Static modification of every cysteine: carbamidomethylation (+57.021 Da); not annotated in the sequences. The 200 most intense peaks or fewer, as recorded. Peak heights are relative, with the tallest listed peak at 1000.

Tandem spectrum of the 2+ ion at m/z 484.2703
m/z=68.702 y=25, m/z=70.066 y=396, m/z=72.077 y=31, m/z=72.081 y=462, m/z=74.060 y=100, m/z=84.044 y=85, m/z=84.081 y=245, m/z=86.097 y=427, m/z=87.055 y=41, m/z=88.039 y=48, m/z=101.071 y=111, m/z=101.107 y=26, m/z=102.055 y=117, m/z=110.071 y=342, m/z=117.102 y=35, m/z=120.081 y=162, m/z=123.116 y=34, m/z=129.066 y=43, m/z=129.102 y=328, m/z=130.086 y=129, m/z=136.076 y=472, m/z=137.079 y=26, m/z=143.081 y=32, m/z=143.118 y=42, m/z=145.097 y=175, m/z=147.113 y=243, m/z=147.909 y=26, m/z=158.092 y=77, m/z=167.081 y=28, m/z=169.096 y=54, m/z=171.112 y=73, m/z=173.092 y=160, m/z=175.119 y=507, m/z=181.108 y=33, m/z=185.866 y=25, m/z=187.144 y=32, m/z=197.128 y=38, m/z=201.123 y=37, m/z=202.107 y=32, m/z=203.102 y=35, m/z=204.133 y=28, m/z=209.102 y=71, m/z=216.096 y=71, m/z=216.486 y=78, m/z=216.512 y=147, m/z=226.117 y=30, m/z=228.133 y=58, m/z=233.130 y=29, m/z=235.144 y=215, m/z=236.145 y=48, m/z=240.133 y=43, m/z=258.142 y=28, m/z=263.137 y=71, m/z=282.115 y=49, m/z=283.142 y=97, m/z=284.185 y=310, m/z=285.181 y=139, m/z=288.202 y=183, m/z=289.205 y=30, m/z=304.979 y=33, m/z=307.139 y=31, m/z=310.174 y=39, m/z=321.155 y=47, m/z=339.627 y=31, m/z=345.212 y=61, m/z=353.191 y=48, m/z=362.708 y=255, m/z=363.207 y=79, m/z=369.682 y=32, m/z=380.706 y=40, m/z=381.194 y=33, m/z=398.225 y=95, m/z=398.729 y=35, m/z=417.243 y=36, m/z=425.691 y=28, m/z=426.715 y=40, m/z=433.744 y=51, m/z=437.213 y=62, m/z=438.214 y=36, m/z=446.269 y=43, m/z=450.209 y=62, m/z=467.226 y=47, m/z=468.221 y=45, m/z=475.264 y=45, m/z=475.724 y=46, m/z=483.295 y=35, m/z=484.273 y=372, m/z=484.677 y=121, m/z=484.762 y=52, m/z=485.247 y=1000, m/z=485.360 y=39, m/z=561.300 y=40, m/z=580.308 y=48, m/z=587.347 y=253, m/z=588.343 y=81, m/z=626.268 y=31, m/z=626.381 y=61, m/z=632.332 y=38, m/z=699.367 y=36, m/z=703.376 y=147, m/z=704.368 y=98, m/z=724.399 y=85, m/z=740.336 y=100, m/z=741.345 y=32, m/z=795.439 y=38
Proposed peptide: TAAHGLEIR
Chance of being right: 0.99
Modified residues: none | Elemental formula: C41H70N14O13 | Calculated monoisotopic mass: 966.5247 Da | Mass error: +1.4 ppm | Explained intensity: 30% | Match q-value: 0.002 | Measured neutral mass: 966.526 Da | Cleavage: one end was not made by the enzyme
Peak assignments: 74.060 -> a1 | 84.044 -> imm. E-H2O | 86.097 -> imm. L/I | 102.055 -> imm. E | 110.071 -> imm. H | 145.097 -> a2 | 158.092 -> y1-NH3 | 173.092 -> b2 | 175.119 -> y1 | 226.117 -> b3-H2O | 288.202 -> y2 | 289.205 -> y2 iso1 | 353.191 -> a4 | 362.708 -> y6²⁺ | 363.207 -> y6²⁺ iso1 | 381.194 -> b4 | 398.225 -> y7²⁺ | 398.729 -> y7²⁺ iso1 | 417.243 -> y3 | 433.744 -> y8²⁺ | 437.213 -> internal HGLE | 438.214 -> internal HGLE iso1 | 475.264 -> precursor-H2O²⁺ | 587.347 -> y5 | 724.399 -> y6 | 795.439 -> y7

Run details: Protein cleavage by trypsin. Measured on Q Exactive HF-X (HCD).